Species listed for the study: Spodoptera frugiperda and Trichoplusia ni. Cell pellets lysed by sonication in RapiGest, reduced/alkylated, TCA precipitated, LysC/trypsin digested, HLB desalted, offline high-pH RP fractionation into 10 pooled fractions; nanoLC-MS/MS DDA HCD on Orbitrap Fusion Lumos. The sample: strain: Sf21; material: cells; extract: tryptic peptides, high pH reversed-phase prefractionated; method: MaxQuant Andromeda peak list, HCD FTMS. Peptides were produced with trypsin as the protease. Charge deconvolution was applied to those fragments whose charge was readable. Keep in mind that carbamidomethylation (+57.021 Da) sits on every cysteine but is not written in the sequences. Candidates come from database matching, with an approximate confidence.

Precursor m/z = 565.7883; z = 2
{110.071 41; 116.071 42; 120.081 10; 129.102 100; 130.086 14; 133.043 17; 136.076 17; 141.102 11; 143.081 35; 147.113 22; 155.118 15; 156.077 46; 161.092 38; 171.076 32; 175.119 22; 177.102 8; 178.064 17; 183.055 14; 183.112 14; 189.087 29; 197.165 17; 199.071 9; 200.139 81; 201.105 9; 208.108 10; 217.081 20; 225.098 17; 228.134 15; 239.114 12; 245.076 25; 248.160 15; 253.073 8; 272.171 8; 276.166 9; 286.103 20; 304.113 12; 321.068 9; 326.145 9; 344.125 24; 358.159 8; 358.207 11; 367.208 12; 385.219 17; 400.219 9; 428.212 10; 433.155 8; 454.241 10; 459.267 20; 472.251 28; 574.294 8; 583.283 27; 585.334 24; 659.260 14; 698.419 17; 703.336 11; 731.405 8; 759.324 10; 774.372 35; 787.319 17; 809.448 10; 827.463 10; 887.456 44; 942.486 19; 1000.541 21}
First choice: STDELLSHTK
Estimated probability: 0.99
Chemical formula: C47H79N13O19
Calculated monoisotopic mass: 1129.5615 Da
Precursor mass error: +0.5 ppm
Intensity explained: 39%
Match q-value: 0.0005
Protein's organism: Spodoptera frugiperda
Measured neutral mass: 1129.562 Da
Identified fragments: 147.113 -> y1+ +K, 248.160 -> y2+ +T, 385.219 -> y3+ +H, 472.251 -> y4+ +S, 585.334 -> y5+ +L, 698.419 -> y6+ +L, 827.463 -> y7+ +E, 942.486 -> y8+ +D, 189.087 -> b2+ +ST, 304.113 -> b3+ +D, 433.155 -> b4+ +E, 129.102 -> y1-H2O+, 130.086 -> y1-NH3+, 367.208 -> y3-H2O+, 454.241 -> y4-H2O+, 809.448 -> y7-H2O+, 171.076 -> b2-H2O+, 286.103 -> b3-H2O+, 161.092 -> a2+, 326.145 -> internal-SHT, 358.159 -> internal-DEL, 110.071 -> imm H